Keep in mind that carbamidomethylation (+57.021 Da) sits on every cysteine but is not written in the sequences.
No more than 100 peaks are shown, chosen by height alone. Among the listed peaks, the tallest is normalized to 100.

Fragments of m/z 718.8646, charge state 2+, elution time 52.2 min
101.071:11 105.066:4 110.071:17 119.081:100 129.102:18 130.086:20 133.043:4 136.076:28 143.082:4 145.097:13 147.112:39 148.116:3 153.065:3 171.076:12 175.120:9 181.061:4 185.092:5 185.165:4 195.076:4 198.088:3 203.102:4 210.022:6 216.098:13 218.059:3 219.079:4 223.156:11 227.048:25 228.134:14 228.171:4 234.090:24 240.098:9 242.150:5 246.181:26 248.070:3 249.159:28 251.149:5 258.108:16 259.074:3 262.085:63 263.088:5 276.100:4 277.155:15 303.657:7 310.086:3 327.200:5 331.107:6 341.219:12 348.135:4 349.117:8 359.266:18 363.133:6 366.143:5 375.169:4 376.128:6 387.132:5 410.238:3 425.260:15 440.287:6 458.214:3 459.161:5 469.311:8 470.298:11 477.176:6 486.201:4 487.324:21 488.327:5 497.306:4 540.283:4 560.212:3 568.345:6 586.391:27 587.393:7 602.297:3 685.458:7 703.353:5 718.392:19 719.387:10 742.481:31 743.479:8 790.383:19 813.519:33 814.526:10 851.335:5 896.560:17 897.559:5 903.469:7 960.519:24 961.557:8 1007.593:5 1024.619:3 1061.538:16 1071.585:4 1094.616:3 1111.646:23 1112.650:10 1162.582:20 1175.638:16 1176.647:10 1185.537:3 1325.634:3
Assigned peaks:
- 101.071: immonium Q
- 129.102: y1-H2O+
- 130.086: y1-NH3+
- 133.043: immonium C(cam)
- 147.112: y1+
- 148.116: y1+ M+1
- 228.134: int. AGV
- 228.171: y2-H2O+
- 234.090: a2+
- 246.181: y2+
- 262.085: b2+
- 263.088: b2+ M+1
- 276.100: int. M(+15.99)AG
- 327.200: int. VVQ
- 331.107: b3-H2O+
- 341.219: int. VQL
- 349.117: b3+
- 359.266: y3+
- 363.133: int. SQM(+15.99)
- 375.169: int. M(+15.99)AGV
- 376.128: int. CSQ
- 440.287: int. VVQL
- 459.161: b4-H2O+
- 469.311: y4-H2O+
- 470.298: y4-NH3+
- 477.176: b4+
- 487.324: y4+
- 488.327: y4+ M+1
- 560.212: b5-CH4SO+
- 586.391: y5+
- 587.393: y5+ M+1
- 685.458: y6+
- 742.481: y7+
- 743.479: y7+ M+1
- 813.519: y8+
- 814.526: y8+ M+1
- 851.335: b8+
- 896.560: y9-CH4SO+
- 897.559: y9-CH4SO+ M+1
- 1024.619: y10-CH4SO+
- 1071.585: y10-NH3+
- 1111.646: y11-CH4SO+
- 1112.650: y11-CH4SO+ M+1
- 1175.638: y11+
- 1176.647: y11+ M+1
Candidate sequences:
* TCSQM(+15.99)AGVVQLVK	99%
Molecular formula: C59H105N17O20S2
Error: -1.2 ppm
Cleavages seen: 11 of 12
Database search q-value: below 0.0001
From protein: Mitochondrial potassium channel (CCDC51, Q96ER9)
Protein's organism: Homo sapiens
Precursor neutral mass: 1435.715 Da

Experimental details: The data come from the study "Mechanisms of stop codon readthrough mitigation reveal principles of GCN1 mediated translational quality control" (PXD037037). The study covers Caenorhabditis elegans and Homo sapiens. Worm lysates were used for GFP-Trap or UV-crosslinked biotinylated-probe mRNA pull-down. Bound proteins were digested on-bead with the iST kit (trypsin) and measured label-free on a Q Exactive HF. Protease for the digest: trypsin. MS2 spectra: HCD, acquired on Q Exactive HF.